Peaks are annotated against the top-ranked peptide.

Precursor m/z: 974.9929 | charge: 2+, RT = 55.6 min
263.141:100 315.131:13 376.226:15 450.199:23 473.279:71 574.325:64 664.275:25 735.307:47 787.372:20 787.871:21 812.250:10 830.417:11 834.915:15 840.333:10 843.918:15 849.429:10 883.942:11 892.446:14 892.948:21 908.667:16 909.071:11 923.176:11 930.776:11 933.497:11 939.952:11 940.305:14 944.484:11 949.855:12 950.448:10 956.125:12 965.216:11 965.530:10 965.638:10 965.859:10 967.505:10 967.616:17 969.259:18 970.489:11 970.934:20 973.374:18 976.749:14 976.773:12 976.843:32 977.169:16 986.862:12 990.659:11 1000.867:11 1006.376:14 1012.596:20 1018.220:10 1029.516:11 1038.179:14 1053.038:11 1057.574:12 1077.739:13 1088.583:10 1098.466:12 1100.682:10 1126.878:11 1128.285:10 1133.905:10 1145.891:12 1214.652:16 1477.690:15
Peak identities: y2 263.14; y3 376.23; y4 473.28; y5 574.33; y11 1214.65; b4 315.13; b6 664.28; b7 735.31; b15²⁺ 787.37; b16²⁺ 843.92; b17²⁺ 892.45; b16-H2O²⁺ 834.92; b15²⁺+i 787.87; b17²⁺+i 892.95
Sequences that fit:
- GGEAYWAGGLHLYTPLPF	90%
PTMs: none | Cleavages seen: 8 of 17 | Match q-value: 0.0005 | Protein match: Sorting and assembly machinery component 50 homolog (Samm50, Q8BGH2) | Position in protein: 363-380 | Observed mass: 1947.971 Da | Order not fixed by the main ion series: G1-A4, Y5-W6, G8-Y13

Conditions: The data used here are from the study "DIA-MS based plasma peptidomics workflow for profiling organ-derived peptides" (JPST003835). The sample under study is from Mus musculus. Sample details: material: liver; extract: endogenous peptide extract. Digestion enzyme: none used. Recorded on timsTOF HT.